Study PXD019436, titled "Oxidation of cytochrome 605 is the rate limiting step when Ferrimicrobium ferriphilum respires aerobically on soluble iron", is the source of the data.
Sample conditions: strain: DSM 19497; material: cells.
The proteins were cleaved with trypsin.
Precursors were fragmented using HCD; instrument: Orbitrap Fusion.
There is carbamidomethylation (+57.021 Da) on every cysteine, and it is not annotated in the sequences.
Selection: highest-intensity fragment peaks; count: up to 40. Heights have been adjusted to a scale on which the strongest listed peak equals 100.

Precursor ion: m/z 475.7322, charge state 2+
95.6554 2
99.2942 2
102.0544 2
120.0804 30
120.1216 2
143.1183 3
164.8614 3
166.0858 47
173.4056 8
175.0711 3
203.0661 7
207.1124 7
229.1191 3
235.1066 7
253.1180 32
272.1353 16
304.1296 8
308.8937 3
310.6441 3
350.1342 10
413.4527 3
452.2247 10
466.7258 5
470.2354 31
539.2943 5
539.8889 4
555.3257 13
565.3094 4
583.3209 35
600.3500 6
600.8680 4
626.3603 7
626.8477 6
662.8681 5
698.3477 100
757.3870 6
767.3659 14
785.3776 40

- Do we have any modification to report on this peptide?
  No reportable modification.

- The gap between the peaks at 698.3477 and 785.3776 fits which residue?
  Observed 87.0299, residue mass 87.0320, matched to serine (S).

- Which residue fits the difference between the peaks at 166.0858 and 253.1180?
  The peaks are 87.0322 apart, matching serine (S) with residue mass 87.0320.

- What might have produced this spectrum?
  {"RDPTLDSF": "confident"}

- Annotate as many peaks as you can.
  698.3477 -> b6, 166.0858 -> y1, 785.3776 -> b7, 583.3209 -> b5, 253.1180 -> y2, 470.2354 -> b4, 120.0804 -> Imm-F, 272.1353 -> b2, 767.3659 -> b7-H2O, 555.3257 -> a5, 350.1342 -> y3-H2O, 452.2247 -> b4-H2O, 235.1066 -> y2-H2O, 203.0661 -> internal DS, 757.3870 -> a7, 466.7258 -> prec-H2O++, 565.3094 -> b5-H2O, 229.1191 -> internal LD, 175.0711 -> internal DS-CO

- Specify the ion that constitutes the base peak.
  The peak at m/z 698.3477 comes from b6, that is, the first 6 residues (RDPTLD), charge 1+.

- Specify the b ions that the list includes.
  b2, b4, b5, b6 and b7.